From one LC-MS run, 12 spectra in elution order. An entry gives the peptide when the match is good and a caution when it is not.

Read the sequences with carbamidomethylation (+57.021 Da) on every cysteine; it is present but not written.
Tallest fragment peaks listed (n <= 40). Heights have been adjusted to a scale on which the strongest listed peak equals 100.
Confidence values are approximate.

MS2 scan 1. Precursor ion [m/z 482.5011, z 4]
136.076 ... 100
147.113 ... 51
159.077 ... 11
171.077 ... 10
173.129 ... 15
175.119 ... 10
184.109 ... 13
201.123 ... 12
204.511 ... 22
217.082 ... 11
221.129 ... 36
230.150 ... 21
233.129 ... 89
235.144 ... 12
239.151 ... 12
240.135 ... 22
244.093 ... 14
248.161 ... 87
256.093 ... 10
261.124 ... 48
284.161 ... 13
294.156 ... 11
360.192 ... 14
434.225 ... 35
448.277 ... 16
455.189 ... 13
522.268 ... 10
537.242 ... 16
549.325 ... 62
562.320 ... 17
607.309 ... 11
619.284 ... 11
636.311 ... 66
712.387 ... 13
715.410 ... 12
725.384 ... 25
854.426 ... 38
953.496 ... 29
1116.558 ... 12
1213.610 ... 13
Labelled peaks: y1 +K = 147.113; y2 +T = 248.161; y4 +GE = 434.225; y5 +K = 562.320; y6 +Y = 725.384; y7 +E = 854.426; y8 +V = 953.496; y9 +Y = 1116.558; y10 +P = 1213.610; y10^2+ = 607.309; y2-18 = 230.150; b5-18 = 455.189; int(GT) = 159.077; int(TD) = 217.082; int(PY-28) = 233.129; int(DQ) = 244.093; int(PY) = 261.124; int(PYV) = 360.192; imm(Y) = 136.076
Match: AGTDQKLPYVEYKGETK (near certain, 99%)
Mods: none | Chemical formula: C86H135N21O29 | Monoisotopic mass: 1925.9735 Da | Explained intensity: 61% | Bonds covered: 9 of 16
Further peaks fit a co-eluting peptide: VGVHENPYTSLTK, 3+, precursor 482.25. Ions: y4 = 448.277; b5 = 522.268; y5 = 549.325; b6 = 636.311; y6 = 712.387

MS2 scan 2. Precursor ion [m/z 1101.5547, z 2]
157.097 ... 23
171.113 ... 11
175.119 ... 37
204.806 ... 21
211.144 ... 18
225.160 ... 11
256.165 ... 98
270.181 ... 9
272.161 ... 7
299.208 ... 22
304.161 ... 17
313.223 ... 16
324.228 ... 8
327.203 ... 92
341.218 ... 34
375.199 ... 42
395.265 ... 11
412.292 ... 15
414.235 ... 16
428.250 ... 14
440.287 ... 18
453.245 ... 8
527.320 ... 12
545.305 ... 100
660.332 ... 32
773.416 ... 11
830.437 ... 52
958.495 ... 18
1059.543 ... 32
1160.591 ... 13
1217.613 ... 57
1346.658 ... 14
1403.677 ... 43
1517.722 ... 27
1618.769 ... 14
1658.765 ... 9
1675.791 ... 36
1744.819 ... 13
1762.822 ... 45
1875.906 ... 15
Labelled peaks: y1 +R = 175.119; y2 +E = 304.161; y3 +A = 375.199; y5 +GL = 545.305; y6 +D = 660.332; y7 +L = 773.416; y8 +G = 830.437; y9 +Q = 958.495; y10 +T = 1059.543; y11 +T = 1160.591; y12 +G = 1217.613; y13 +E = 1346.658; y14 +G = 1403.677; y15 +N = 1517.722; y16 +T = 1618.769; y17 +G = 1675.791; b2 +GV = 157.097; b3 +V = 256.165; b6 +SLA = 527.320; y17-17 = 1658.765; int(GL) = 171.113; int(SLA) = 272.161
Match: GVVSLAGTNGEGTTQGLDGLAER (near certain, 98%)
Mods: none | Chemical formula: C90H152N28O36 | Monoisotopic mass: 2201.0924 Da | Explained intensity: 65% | Bonds covered: 18 of 22

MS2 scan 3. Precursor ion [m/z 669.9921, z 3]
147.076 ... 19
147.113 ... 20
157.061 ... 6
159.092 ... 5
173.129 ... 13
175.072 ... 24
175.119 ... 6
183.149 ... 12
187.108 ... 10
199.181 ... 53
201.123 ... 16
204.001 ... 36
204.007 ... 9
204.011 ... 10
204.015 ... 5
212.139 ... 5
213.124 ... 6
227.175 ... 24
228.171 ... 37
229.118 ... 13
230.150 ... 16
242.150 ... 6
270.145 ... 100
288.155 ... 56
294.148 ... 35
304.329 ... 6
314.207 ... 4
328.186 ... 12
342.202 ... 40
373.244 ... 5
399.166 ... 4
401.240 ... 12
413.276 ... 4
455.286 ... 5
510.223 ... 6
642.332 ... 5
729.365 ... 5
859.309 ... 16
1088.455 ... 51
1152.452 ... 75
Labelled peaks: y1 +K = 147.113; y2 +M[Oxidation] = 294.148; y4 +TD = 510.223; y9 = 1152.452; b2 +SS = 175.072; b3 +L = 288.155; b4 +L = 401.240; y2-64 = 230.150; y9-64 = 1088.455; b2-18 = 157.061; b3-18 = 270.145; a2 = 147.076; a4 = 373.244; int(SL-28) = 173.129; int(LL-28) = 199.181; int(SL) = 201.123; int(LL) = 227.175; int(VK) = 228.171; int(LD) = 229.118; int(SLL) = 314.207; int(LDV) = 328.186; int(LLD) = 342.202; int(PWD) = 399.166; int(LLLD) = 455.286; imm(W) = 159.092
Match: SSLLLDVKPWDDETDM[Oxidation]K (very likely, 90%)
Mods: oxidation on M16 | Chemical formula: C87H138N20O32S | Monoisotopic mass: 2006.9507 Da | Explained intensity: 82% | Bonds covered: 7 of 16

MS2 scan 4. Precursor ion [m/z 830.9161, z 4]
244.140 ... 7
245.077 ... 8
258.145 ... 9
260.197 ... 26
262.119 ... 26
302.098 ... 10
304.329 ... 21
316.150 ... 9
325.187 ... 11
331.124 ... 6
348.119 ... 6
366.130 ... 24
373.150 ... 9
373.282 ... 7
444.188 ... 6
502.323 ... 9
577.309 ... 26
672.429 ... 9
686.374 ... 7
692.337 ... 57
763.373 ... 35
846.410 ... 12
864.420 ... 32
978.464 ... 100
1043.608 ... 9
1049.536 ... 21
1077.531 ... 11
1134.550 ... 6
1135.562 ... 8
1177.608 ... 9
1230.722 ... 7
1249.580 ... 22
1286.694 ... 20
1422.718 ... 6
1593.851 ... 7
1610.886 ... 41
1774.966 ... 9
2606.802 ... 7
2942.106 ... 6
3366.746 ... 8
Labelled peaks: y2 +LK = 260.197; y3 +L = 373.282; y4 +E = 502.323; y6 +GL = 672.429; y9 +NKE = 1043.608; y11 +QD = 1286.694; y14 +PNI = 1610.886; b2 +SR = 244.140; b5 +YGI = 577.309; b6 +D = 692.337; b7 +A = 763.373; b8 +T = 864.420; b9 +N = 978.464; b10 +V = 1077.531; b11 +G = 1134.550; b12 +D = 1249.580; y14-17 = 1593.851; b8-18 = 846.410; a10 = 1049.536; int(DE) = 245.077; int(KE) = 258.145; int(GGF) = 262.119; int(GDE) = 302.098; int(PNI) = 325.187; b11 13C = 1135.562
Match: SRYGIDATNVGDEGGFAPNIQDNKEGLELLK (near certain, 99%)
Mods: none | Chemical formula: C143H226N40O51 | Monoisotopic mass: 3319.6321 Da | Explained intensity: 79% | Bonds covered: 16 of 30

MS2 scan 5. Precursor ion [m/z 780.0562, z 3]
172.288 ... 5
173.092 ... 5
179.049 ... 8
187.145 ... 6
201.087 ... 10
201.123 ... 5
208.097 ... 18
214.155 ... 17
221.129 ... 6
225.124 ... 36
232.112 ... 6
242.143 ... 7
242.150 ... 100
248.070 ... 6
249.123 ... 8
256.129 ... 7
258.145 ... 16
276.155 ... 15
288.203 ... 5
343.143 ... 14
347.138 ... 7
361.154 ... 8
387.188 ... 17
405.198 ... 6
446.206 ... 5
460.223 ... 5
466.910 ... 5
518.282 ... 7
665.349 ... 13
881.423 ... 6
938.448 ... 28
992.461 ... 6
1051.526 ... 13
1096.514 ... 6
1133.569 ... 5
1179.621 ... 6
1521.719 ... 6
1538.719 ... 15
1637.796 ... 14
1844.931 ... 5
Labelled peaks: y2 +EK = 276.155; y3 +E = 405.198; y4 +L = 518.282; y5 +F = 665.349; y7 +TD = 881.423; y8 +G = 938.448; y9 +I = 1051.526; y10 +K = 1179.621; y13 +EDD = 1538.719; y14 +V = 1637.796; y17^2+ +SCV = 992.461; b2 +IQ = 242.150; b19^2+ = 1096.514; y2-18 = 258.145; y3-18 = 387.188; b2-17 = 225.124; a2 = 214.155; int(IS) = 201.123; int(SC) = 248.070; int(ISC-18) = 343.143; int(SCV) = 347.138; int(ISC) = 361.154; int(SCVV) = 446.206; int(ISCV) = 460.223
Match: IQISCVVEDDKIGTDFLEEK (near certain, 99%)
Mods: only the fixed ones | Chemical formula: C101H164N24O37S | Monoisotopic mass: 2337.1410 Da | Explained intensity: 77% | Bonds covered: 13 of 19

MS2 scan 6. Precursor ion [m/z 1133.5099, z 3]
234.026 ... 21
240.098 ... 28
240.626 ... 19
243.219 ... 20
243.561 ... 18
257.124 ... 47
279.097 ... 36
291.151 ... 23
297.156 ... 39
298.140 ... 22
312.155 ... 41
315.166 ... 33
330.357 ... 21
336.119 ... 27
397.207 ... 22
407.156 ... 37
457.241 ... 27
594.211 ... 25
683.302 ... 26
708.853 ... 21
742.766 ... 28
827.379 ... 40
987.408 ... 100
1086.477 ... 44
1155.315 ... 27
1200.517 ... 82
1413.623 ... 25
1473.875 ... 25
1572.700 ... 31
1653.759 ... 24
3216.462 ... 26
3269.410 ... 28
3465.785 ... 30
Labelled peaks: y7 = 827.379; y8 +C = 987.408; y9 +V = 1086.477; y10 +N = 1200.517; y12 +NV = 1413.623; b4 = 407.156; b6 +YL = 683.302; int(TNV-18) = 297.156; int(TNV) = 315.166; int(GYD) = 336.119
Match: AGYDYLATAAHFAAESSTGTNVNVCTTDDFTK (toss-up, 60%); or another sequence or form (toss-up, 40%)

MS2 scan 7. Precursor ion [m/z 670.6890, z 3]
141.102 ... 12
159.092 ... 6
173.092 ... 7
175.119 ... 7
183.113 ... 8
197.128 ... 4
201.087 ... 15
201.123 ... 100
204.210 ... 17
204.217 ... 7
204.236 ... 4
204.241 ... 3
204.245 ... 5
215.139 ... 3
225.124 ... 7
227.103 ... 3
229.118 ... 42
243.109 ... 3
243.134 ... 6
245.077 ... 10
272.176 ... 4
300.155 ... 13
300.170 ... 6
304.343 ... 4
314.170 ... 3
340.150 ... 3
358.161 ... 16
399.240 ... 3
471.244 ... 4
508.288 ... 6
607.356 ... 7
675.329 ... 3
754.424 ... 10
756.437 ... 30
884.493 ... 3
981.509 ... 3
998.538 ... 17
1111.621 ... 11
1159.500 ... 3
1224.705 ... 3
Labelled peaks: y6 = 756.437; y7 +Q = 884.493; y8 +N = 998.538; y9 +L = 1111.621; y10 +L = 1224.705; b2 +DL = 229.118; b3 +A = 300.155; y8-17 = 981.509; a2 = 201.123; int(AE-28) = 173.092; int(AE) = 201.087; int(EL-28) = 215.139; int(EL-18) = 225.124; int(PE) = 227.103; int(NQ) = 243.109; int(EL) = 243.134; int(DE) = 245.077; int(LAE) = 314.170; int(ELD-18) = 340.150; int(ELD) = 358.161; int(LDEL) = 471.244
Match: DLAELDELLNQPEINRK (very likely, 90%)
Mods: none | Chemical formula: C86H144N24O31 | Monoisotopic mass: 2009.0429 Da | Explained intensity: 72% | Bonds covered: 7 of 16

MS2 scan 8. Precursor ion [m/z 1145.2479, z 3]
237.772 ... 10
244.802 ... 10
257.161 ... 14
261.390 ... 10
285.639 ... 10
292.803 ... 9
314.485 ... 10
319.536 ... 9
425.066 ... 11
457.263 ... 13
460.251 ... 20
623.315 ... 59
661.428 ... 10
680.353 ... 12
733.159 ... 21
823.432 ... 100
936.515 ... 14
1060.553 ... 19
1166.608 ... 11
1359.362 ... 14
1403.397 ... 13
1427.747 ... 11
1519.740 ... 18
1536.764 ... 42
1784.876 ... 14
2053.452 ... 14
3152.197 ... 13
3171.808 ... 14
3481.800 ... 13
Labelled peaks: y4 = 460.251; y5 +Y = 623.315; y7 +SI = 823.432; y8 +I = 936.515; y15 = 1536.764; b6 = 680.353; b18 = 1784.876; y2-18 = 257.161; y15-17 = 1519.740
Match: LVWGSHGIDSSTSSSGLLIGGSDNGLISIYNAQK (toss-up, 60%); or another sequence or form (toss-up, 40%)

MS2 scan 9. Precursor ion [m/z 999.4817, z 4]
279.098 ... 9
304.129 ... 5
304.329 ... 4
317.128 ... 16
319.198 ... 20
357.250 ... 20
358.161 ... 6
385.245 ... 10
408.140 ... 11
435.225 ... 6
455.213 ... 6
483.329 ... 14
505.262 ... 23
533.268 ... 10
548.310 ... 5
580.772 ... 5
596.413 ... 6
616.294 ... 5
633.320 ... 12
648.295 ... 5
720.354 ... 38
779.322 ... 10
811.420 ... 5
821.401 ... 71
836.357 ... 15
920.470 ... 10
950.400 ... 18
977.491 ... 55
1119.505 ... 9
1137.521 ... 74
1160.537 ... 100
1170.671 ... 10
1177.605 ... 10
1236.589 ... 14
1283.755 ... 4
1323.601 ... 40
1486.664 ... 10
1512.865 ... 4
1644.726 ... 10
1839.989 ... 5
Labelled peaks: y3 +TAK = 319.198; y5 +GE = 505.262; y6 +Q = 633.320; y7 +S = 720.354; y8 +T = 821.401; y9 +V = 920.470; y10 +G = 977.491; y11 +C = 1137.521; y12 +V = 1236.589; b4 = 385.245; b5 +Y = 548.310; y6-17 = 616.294; y11-18 = 1119.505; a4 = 357.250; int(YD) = 279.098; int(VCG) = 317.128; int(IDE) = 358.161; int(YDE) = 408.140; int(SAIY) = 435.225; int(PIDE) = 455.213
Match: LSAIYGGTYMLDKPIDEIVYDESGQVCGVTSQGETAK (very likely, 90%)
Mods: only the fixed ones | Chemical formula: C173H272N42O62S2 | Monoisotopic mass: 3993.8864 Da | Explained intensity: 59% | Bonds covered: 11 of 36

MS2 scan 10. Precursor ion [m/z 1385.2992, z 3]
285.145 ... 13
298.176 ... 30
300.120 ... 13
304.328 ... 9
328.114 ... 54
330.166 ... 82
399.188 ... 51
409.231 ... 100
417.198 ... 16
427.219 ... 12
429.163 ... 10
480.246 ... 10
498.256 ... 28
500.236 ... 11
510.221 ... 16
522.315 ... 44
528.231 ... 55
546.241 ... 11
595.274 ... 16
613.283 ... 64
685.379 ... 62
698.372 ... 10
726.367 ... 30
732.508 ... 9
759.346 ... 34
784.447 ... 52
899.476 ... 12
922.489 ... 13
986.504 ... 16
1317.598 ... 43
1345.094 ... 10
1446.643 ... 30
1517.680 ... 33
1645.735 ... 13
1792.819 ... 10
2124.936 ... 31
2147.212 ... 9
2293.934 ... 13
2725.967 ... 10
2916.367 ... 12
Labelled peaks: y3 +HPR = 409.231; y4 +L = 522.315; y5 +Y = 685.379; y6 +V = 784.447; y7 +D = 899.476; y8 +S = 986.504; y11 +GCN = 1317.598; y12 +E = 1446.643; y13 +A = 1517.680; y13^2+ = 759.346; y14 +Q = 1645.735; y15 +F = 1792.819; y19 = 2124.936; b3 +TVE = 330.166; b4 +S = 417.198; b5 +E = 546.241; b4-18 = 399.188; b5-18 = 528.231; int(PLS) = 298.176; int(SEPL) = 427.219; int(PLSAE) = 498.256; int(PLSAED) = 613.283
Match: TVESEPLSAEDLPVWNFDGSSTFQAEGCNSDVYLHPR (very likely, 90%)
Mods: only the fixed ones | Chemical formula: C181H265N47O64S | Monoisotopic mass: 4152.8647 Da | Explained intensity: 76% | Bonds covered: 15 of 36

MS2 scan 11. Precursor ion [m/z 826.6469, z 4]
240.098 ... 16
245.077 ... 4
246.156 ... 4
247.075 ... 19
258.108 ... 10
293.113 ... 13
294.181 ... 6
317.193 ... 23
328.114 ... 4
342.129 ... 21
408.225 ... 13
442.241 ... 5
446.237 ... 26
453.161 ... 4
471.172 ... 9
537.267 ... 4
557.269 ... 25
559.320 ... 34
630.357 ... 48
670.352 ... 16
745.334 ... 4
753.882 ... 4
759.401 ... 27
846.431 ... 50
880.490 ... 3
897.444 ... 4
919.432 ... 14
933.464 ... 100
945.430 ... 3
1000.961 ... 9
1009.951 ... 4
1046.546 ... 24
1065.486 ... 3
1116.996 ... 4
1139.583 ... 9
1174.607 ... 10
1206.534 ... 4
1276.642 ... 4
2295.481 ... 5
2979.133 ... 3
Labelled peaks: y2 +AR = 246.156; y3 +A = 317.193; y4 +E = 446.237; y5 +L = 559.320; y6 +A = 630.357; y7 +E = 759.401; y8 +S = 846.431; y9 +S = 933.464; y10 +L = 1046.546; y11 +Q = 1174.607; b4 = 442.241; b5 +D = 557.269; b6 +L = 670.352; b8 +PL = 880.490; b10 +CV = 1139.583; b11 +H = 1276.642; b13^2+ +MV = 753.882; b16^2+ +SDE = 919.432; b17^2+ +Y = 1000.961; b18^2+ +E = 1065.486; int(EQ-18) = 240.098; int(DE) = 245.077; int(EQ) = 258.108; int(EY) = 293.113
Match: ARVDDLPLCVHMVSDEYEQLSSEALEAAR (near certain, 99%)
Mods: only the fixed ones | Chemical formula: C139H223N39O50S2 | Monoisotopic mass: 3302.5547 Da | Explained intensity: 82% | Bonds covered: 19 of 28

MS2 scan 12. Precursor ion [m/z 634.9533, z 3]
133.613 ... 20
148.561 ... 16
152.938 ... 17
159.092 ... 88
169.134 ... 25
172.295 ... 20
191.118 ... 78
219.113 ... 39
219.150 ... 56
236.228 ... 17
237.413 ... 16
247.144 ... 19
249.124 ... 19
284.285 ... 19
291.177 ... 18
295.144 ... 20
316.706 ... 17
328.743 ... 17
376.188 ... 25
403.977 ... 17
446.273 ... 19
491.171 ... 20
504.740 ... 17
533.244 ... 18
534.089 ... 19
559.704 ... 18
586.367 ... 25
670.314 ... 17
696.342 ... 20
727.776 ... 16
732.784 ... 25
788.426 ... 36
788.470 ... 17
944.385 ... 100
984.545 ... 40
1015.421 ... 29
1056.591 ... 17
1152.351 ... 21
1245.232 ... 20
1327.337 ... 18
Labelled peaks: y7 = 944.385; y8 +A = 1015.421; b2 +FA = 219.113; a2 = 191.118; int(FVE) = 376.188; imm(W) = 159.092
Match: FAFVEFFAPWCGHCK (toss-up, 60%); or another sequence or form (toss-up, 40%)

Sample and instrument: The proteins were cleaved with trypsin. Spectrometer: Q Exactive.